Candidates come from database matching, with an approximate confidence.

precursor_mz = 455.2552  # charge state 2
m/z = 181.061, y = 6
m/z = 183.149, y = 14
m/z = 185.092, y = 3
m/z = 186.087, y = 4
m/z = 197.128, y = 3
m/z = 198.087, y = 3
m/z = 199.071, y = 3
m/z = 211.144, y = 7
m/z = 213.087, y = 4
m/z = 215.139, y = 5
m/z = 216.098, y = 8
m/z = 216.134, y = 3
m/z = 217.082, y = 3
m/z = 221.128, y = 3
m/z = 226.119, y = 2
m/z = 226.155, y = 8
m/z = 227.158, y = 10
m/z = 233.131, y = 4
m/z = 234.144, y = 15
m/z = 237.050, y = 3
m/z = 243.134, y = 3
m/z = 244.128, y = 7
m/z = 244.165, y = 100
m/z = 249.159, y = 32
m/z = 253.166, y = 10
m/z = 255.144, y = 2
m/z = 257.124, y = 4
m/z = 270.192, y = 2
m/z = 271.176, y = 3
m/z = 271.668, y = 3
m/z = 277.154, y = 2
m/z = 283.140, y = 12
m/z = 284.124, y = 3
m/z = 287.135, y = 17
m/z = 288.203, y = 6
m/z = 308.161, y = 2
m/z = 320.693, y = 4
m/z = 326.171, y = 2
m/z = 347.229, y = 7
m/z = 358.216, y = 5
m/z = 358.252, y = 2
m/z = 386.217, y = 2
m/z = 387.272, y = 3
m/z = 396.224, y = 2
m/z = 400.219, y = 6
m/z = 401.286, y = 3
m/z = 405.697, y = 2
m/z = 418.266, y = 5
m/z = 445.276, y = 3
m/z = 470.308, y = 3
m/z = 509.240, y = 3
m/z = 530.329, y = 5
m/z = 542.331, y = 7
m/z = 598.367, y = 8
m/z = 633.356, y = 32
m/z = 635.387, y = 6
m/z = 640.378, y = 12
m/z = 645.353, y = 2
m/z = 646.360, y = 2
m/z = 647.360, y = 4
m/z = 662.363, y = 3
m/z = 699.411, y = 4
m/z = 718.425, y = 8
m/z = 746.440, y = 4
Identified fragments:
| m/z | ion |
|---|---|
| 216.134 | y2-18 |
| 234.144 | y2 |
| 249.159 | a2 |
| 277.154 | b2 |
| 287.135 | internal TNA |
| 347.229 | y3 |
| 400.219 | internal ITNA |
| 418.266 | y4 |
| 633.356 | y6 |
| 746.440 | y7 |
Interpretation: YITNALSK (secure)
Elemental formula: C41H68N10O13
Theoretical neutral mass: 908.4967 Da
Explained intensity: 26%
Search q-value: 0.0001
From protein: DUF4136 domain-containing protein (CT1157, Q8KD97)
Residues: 85-92
Neutral mass: 908.496 Da
Stretches of unproven order: T3-N4, S7-K8

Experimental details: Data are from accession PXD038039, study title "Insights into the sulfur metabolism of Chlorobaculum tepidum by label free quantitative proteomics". Organism of origin: Chlorobaculum tepidum TLS. Sample conditions: material: whole cell lysate; time: 20 hours post incubation. The protein sample was treated with trypsin for digestion. Fragment ions were generated by HCD.